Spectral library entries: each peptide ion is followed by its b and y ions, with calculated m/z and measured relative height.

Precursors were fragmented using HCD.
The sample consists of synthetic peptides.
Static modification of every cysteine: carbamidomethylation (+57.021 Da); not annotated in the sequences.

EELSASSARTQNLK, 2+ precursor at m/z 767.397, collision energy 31
147.1128: 28 y1
259.0925: 100 b2
260.1969: 19 y2
372.1765: 18 b3
374.2398: 10 y3
459.2086: 7 b4
466.2276: 2 b9^2
502.2984: 2 y4
502.7778: 4 y9^2
530.2457: 3 b5
538.2964: 7 y10^2
581.8124: 30 y11^2
603.3461: 7 y5
617.2777: 2 b6
637.8022: 5 b12^2
638.3544: 50 y12^2
702.8757: 12 y13^2
830.4843: 14 y7
917.5163: 29 y8
931.4479: 6 b9
1004.5483: 69 y9
1032.4956: 4 b10
1075.5854: 43 y10
1160.5542: 9 b11
1162.6174: 74 y11
1274.5972: 19 b12
1275.7015: 26 y12
1387.6812: 10 b13

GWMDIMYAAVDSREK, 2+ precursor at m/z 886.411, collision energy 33
147.1128: 12 y1
244.1080: 100 b2
375.1485: 11 b3
490.1755: 35 b4
519.2885: 54 y4
603.2595: 9 b5
634.3155: 25 y5
699.3401: 7 y12^2
733.3839: 18 y6
764.8604: 10 y13^2
804.4210: 41 y7
875.4581: 55 y8
1038.5215: 79 y9
1169.5619: 82 y10
1282.6460: 15 y11
1397.6730: 26 y12
1528.7134: 11 y13

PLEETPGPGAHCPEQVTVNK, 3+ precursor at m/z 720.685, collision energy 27
147.1128: 5 y1
211.1441: 35 b2
261.1557: 14 y2
340.1867: 24 b3
461.2718: 9 y4
469.2293: 14 b4
537.7661: 4 y9^2
543.7643: 9 b11^2
570.2770: 19 b5
606.2955: 6 y10^2
623.7797: 14 b12^2
718.8512: 9 y13^2
724.3512: 4 b7
747.3619: 9 y14^2
795.8883: 100 y15^2
846.4121: 32 y16^2
850.3909: 5 b16^2
910.9334: 24 y17^2
914.4942: 21 y8
950.4489: 4 b18^2
975.4547: 75 y18^2
1031.9967: 19 y19^2
1074.5248: 8 y9

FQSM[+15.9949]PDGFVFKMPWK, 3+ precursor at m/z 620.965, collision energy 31
147.1128: 40 y1
276.1343: 100 b2
363.1663: 20 b3
418.7280: 11 y6^2
430.2449: 49 y3
561.2853: 21 y4
570.3071: 19 y9^2
676.3470: 100 y11^2
689.3803: 11 y5
749.8647: 24 y12^2
793.3807: 79 y13^2
836.4487: 42 y6
935.5172: 23 y7
1351.6868: 23 y11

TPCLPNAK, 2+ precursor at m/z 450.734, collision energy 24
147.1128: 4 y1
199.1077: 9 b2
218.1499: 2 y2
332.1928: 1 y3
351.6838: 11 y6^2
359.1384: 3 b3
400.2102: 100 y7^2
429.2456: 26 y4
472.2224: 5 b4
542.3297: 10 y5
569.2752: 1 b5
683.3181: 1 b6
702.3604: 29 y6
754.3552: 1 b7
799.4131: 6 y7

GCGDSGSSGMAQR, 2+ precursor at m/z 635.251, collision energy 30
175.1190: 9 y1
218.0594: 46 b2
275.0808: 9 b3
303.1775: 10 y2
374.2146: 17 y3
390.1078: 15 b4
440.7007: 2 y9^2
477.1398: 10 b5
505.2551: 6 y4
534.1613: 4 b6
562.2766: 28 y5
606.7402: 8 y12^2
621.1933: 1 b7
649.3086: 38 y6
736.3406: 28 y7
793.3621: 62 y8
880.3942: 68 y9
995.4211: 26 y10
1052.4425: 100 y11

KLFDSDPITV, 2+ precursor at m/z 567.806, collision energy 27
118.0863: 13 y1
219.1339: 92 y2
242.1863: 2 b2
353.6740: 1 b6^2
389.2547: 2 b3
402.2003: 16 b7^2
429.2708: 3 y4
504.2816: 3 b4
509.2662: 15 b9^2
591.3137: 3 b5
706.3406: 48 b6
803.3934: 26 b7
916.4775: 100 b8
1017.5251: 15 b9